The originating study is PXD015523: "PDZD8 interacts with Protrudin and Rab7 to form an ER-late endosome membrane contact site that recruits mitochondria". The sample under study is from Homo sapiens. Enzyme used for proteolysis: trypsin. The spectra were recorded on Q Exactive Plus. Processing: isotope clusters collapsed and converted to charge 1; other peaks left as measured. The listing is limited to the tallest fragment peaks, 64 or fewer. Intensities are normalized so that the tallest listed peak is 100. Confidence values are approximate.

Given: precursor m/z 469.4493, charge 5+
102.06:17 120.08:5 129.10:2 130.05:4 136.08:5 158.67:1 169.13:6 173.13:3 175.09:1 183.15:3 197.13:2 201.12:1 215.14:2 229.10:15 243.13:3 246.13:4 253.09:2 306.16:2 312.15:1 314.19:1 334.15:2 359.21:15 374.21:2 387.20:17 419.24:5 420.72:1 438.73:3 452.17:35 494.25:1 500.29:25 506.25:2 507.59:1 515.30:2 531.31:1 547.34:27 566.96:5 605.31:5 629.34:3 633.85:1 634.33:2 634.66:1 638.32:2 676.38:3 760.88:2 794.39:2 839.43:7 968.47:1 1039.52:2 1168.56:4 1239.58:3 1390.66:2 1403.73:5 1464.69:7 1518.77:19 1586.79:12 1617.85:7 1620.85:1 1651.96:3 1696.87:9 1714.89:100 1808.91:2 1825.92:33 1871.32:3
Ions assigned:
1714.89  y14
1825.92  y15-18
500.29  b4
1518.77  b12
102.06  imm E
1696.87  y14-18
169.13  VP-28 internal
136.08  imm Y
1403.73  b11
243.13  EL internal
629.34  b5
197.13  VP internal
215.14  EL-28 internal
129.10  b2(2+)
638.32  b10(2+)
306.16  b5-18(2+)
Peptide: KKNEELEQLYQDQEVPKPK
Conf.: 65%
Precursor neutral mass: 2342.210 Da